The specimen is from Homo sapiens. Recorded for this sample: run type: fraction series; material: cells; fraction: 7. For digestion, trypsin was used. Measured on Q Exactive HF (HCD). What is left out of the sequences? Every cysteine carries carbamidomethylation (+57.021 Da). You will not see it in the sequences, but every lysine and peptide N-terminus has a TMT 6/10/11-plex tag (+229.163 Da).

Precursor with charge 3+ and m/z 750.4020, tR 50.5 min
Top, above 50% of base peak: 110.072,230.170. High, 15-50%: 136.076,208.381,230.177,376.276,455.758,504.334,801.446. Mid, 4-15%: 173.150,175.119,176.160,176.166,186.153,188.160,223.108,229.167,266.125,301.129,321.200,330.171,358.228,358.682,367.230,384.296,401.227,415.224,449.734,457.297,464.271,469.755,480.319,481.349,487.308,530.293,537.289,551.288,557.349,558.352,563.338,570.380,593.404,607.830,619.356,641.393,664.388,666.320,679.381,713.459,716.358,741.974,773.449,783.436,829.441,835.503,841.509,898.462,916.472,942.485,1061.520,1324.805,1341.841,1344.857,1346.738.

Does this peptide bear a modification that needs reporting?
No.

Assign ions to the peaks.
{"110.07": "imm(H)", "230.17": "tag ion", "376.28": "y1", "136.08": "imm(Y)", "801.45": "b5", "469.76": "b6^2", "664.39": "b4", "551.29": "b7^2", "773.45": "a5", "401.23": "b5^2", "464.27": "b2", "563.34": "b3", "679.38": "y4", "607.83": "b8^2", "783.44": "b5-H2O"}

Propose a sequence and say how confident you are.
FSVTHHYLVQESTDK [95%]
Probable second peptide in the scan: HYEGLSYNVDSLHQK [z=3] - y2 504.33, b2 530.29, y3 641.39, b4 716.36, b5 829.44, y5 841.51, b6 916.47